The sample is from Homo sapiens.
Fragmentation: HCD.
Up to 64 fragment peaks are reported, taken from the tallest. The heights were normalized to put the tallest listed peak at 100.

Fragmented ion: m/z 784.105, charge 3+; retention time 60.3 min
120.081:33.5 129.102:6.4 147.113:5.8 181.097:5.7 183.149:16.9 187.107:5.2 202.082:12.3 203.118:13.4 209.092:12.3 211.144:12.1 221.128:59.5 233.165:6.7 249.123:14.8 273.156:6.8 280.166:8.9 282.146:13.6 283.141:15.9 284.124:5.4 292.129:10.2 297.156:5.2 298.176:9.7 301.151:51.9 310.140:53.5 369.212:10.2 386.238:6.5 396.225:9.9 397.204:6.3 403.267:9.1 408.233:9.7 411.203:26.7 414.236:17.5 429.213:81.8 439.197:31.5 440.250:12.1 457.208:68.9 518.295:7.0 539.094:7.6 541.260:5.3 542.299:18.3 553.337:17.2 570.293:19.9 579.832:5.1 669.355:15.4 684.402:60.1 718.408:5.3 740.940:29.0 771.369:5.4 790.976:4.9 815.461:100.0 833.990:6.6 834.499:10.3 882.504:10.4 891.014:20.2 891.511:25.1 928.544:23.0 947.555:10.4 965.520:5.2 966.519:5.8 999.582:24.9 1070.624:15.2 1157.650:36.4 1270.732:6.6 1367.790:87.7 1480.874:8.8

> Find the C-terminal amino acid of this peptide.
K, lysine.

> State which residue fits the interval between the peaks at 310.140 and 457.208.
A gap of 147.068 fits phenylalanine (F), residue mass 147.068.

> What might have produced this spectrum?
(-17.03)-QPTFINSVLPISAALPSLDQKK
Estimated confidence: 99%
Also possible: none

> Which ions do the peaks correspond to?
120.081 (immonium F) | 129.102 (y1-H2O) | 147.113 (y1) | 181.097 (a2) | 183.149 (internal LP-CO) | 187.107 (internal SV) | 202.082 (internal NS) | 209.092 (b2) | 211.144 (internal LP) | 221.128 (internal TF-CO) | 249.123 (internal TF) | 280.166 (internal PIS-H2O) | 282.146 (a3) | 283.141 (internal NSV-H2O) | 292.129 (b3-H2O) | 298.176 (internal PIS) | 301.151 (internal NSV) | 310.140 (b3) | 369.212 (internal PISA) | 386.238 (y3-NH3) | 403.267 (y3) | 408.233 (y7++) | 414.236 (internal INSV) | 429.213 (a4) | 439.197 (b4-H2O) | 440.250 (internal PISAA) | 457.208 (b4) | 518.295 (y4) | 541.260 (internal PSLDQ) | 542.299 (a5) | 553.337 (internal PISAAL) | 570.293 (b5) | 669.355 (internal PSLDQK) | 684.402 (y13++) | 718.408 (y6) | 740.940 (y14++) | 771.369 (b7) | 815.461 (y7) | 833.990 (y16++) | 834.499 (y16++ isotope) | 882.504 (y17-NH3++) | 891.014 (y17++) | 891.511 (y17++ isotope) | 928.544 (y8) | 947.555 (y18++) | 999.582 (y9) | 1070.624 (y10) | 1157.650 (y11) | 1270.732 (y12) | 1367.790 (y13) | 1480.874 (y14)

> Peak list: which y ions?
y1, y3, y4, y6, y7, y8, y9, y10, y11, y12, y13, y14, y16, y17 and y18.

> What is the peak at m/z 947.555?
The signal at m/z 947.555 corresponds to y18++, namely the last 18 residues (INSVLPISAALPSLDQKK), charge 2+.

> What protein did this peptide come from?
Acetylcholinesterase collagenic tail peptide (COLQ, Q9Y215), residues 23 to 44.